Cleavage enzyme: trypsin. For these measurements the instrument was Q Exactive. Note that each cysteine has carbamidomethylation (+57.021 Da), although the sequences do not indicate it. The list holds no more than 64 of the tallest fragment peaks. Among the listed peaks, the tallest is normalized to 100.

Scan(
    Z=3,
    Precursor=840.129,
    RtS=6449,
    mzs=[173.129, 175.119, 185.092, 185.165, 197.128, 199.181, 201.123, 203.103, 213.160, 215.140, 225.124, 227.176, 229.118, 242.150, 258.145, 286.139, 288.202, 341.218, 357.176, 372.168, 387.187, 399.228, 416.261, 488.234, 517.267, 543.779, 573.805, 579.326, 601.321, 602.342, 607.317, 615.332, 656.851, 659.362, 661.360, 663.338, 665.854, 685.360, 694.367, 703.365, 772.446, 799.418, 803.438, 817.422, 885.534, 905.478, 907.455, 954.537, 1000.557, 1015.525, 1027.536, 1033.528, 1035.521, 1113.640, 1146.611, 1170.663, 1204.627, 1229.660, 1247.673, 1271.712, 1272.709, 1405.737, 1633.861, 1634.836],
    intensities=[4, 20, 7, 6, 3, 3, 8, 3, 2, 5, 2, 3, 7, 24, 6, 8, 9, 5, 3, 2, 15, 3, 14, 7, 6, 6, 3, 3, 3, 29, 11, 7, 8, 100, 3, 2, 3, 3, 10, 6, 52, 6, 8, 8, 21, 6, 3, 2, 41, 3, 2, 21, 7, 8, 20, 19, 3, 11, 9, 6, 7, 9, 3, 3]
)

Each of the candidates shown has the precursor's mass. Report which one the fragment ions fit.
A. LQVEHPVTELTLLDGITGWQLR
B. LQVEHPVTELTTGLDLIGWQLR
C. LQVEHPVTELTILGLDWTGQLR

B. b and y ions with a match: 15 for A, 24 for B and 13 for C.

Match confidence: 99%
Peak identities:
* 173.13 = internal VT-28
* 175.12 = y1
* 185.09 = internal TT-18
* 197.13 = internal PV
* 199.18 = internal LI-28
* 201.12 = internal VT
* 203.10 = internal TT
* 215.14 = internal LT
* 225.12 = b2-17
* 227.18 = internal LI
* 229.12 = internal VE
* 242.15 = b2
* 286.14 = internal GLD
* 288.20 = y2
* 341.22 = b3
* 357.18 = internal QVE
* 372.17 = internal GWQ
* 387.19 = internal TGLD
* 399.23 = y3-17
* 416.26 = y3
* 517.27 = b9^2+
* 573.81 = b10^2+
* 579.33 = a5
* 602.34 = y4
* 607.32 = b5
* 615.33 = b11-18^2+
* 659.36 = y5
* 665.85 = b12-18^2+
* 694.37 = b13-18^2+
* 703.37 = b13^2+
* 772.45 = y6
* 803.44 = b7
* 817.42 = b15^2+
* 885.53 = y7
* 1000.56 = y8
* 1015.53 = b9-18
* 1033.53 = b9
* 1113.64 = y9
* 1146.61 = b10
* 1170.66 = y10
* 1229.66 = b11-18
* 1247.67 = b11
* 1271.71 = y11
* 1272.71 = y11 isotope
* 1405.74 = b13
* 1633.86 = b15